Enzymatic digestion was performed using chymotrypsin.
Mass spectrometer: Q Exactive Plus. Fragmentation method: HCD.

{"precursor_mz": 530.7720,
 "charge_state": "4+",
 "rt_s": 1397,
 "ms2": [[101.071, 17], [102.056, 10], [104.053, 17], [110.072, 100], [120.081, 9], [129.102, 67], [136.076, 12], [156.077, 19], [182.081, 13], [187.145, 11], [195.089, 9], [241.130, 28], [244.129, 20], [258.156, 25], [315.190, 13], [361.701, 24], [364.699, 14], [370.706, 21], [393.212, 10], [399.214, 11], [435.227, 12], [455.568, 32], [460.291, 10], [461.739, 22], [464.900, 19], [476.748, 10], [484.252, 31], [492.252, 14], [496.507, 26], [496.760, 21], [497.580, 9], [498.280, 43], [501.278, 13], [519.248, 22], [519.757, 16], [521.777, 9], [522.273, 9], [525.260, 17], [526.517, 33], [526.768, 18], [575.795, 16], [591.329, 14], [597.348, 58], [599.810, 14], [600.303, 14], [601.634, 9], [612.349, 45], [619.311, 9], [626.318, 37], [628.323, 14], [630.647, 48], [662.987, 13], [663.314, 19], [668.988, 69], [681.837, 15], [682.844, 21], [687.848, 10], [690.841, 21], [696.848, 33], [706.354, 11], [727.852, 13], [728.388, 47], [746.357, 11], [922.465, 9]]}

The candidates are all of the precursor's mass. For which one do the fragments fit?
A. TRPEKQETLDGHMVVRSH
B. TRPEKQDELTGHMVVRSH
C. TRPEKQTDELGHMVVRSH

A, i.e. TRPEKQETLDGHMVVRSH.

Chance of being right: 0.99
Peak annotations:
ion	m/z
Imm-Q	101.071
Imm-E	102.056
Imm-M	104.053
Imm-H	110.072
y1	156.077
internal GH	195.089
b2-NH3	241.130
b2	258.156
b6-H2O(2+)	361.701
y6(2+)	364.699
b6(2+)	370.706
y3	399.214
b7(2+)	435.227
y8(2+)	461.739
b12(3+)	464.900
b8-H2O(2+)	476.748
b4	484.252
y4	498.280
y9(2+)	519.248
p-NH3(4+)	526.517
p-NH3(4+) isotope	526.768
y10(2+)	575.795
y5	597.348
b10(2+)	599.810
b5	612.349
b11-H2O(2+)	619.311
y11(2+)	626.318
b11(2+)	628.323
y12-H2O(2+)	681.837
b12-H2O(2+)	687.848
y12(2+)	690.841
b12(2+)	696.848
y6	728.388
y13-NH3(2+)	746.357
y8	922.465